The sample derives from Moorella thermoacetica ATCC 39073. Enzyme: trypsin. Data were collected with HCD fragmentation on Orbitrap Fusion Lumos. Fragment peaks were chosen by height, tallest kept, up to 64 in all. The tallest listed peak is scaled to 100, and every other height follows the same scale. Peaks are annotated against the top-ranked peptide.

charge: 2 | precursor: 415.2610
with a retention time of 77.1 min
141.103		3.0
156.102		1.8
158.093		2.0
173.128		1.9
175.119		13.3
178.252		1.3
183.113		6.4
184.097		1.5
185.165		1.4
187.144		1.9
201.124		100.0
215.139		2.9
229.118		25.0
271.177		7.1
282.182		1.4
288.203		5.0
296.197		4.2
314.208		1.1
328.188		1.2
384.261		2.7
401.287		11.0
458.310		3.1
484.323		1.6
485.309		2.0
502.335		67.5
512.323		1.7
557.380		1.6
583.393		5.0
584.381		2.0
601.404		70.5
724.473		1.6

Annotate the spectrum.
175.119 → y1 +R
288.203 → y2 +L
401.287 → y3 +L
502.335 → y4 +T
601.404 → y5 +V
229.118 → b2 +DL
328.188 → b3 +V
158.093 → y1-NH3
271.177 → y2-NH3
384.261 → y3-NH3
484.323 → y4-H2O
485.309 → y4-NH3
583.393 → y5-H2O
584.381 → y5-NH3
201.124 → a2
187.144 → internal TL-CO
215.139 → internal TL
296.197 → internal LVT-H2O
314.208 → internal LVT

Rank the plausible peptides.
DLVTLLR
Conf.: firm

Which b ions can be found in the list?
b2 and b3.

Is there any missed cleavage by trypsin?
No.

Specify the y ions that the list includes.
y1, y2, y3, y4 and y5.